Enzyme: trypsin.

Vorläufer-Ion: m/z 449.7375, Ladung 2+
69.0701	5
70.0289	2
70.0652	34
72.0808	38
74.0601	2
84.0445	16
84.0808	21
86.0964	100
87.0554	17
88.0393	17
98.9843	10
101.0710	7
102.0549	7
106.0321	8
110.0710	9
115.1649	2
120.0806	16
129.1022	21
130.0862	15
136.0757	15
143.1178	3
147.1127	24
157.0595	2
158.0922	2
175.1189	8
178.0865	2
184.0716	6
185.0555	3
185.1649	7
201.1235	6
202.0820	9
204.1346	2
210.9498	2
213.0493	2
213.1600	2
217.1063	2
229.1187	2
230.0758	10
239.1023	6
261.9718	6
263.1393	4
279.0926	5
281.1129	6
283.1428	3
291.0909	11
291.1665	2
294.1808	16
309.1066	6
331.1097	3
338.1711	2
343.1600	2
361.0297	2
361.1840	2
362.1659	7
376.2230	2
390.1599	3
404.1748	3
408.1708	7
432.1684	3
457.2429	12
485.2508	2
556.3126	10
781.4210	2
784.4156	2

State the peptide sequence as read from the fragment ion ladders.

The precursor appears at m/z 449.7375 with charge 2+; its neutral mass is 897.460 Da.

Beginning at water plus a proton (19.018), read the y ions from the C-terminus:
y1 147.1127: +128.0949 = K
y2 294.1808: +147.0681 = F
y3 457.2429: +163.0621 = Y
y4 556.3126: +99.0697 = V
y6 784.4156: +228.1030 = tentatively D + L/I, or E + V, or M + P, or N + N, order unknown
Interval from the last y ion to the full peptide (MH+): 114.05 = N

The b ions, taken from the N-terminus, build up from a proton (1.007):
b2 230.0758: +229.0685 = tentatively D + N, order unknown
b3 343.1600: +113.0842 = L/I

Joining the ladders at b 230.0758 and y 784.4156: 115.02 = D

It matches NDLVYFK, which is 897.460 Da by calculation. The masses do not tell L from I, so that choice is not read from the ladders.

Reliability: firm, 99%
Peak assignments:
* 147.1127 = y1
* 294.1808 = y2
* 457.2429 = y3
* 556.3126 = y4
* 784.4156 = y6
* 230.0758 = b2
* 343.1600 = b3
* 129.1022 = y1-H2O
* 130.0862 = y1-NH3
* 213.0493 = b2-NH3
* 87.0554 = a1
* 202.0820 = a2
* 185.1649 = int(LV-CO)
* 201.1235 = int(DL-CO)
* 213.1600 = int(LV)
* 229.1187 = int(DL)
* 263.1393 = int(VY)
* 376.2230 = int(LVY)
* 72.0808 = imm. V
* 84.0808 = imm. K-NH3
* 86.0964 = imm. L/I
* 88.0393 = imm. D
* 120.0806 = imm. F
* 136.0757 = imm. Y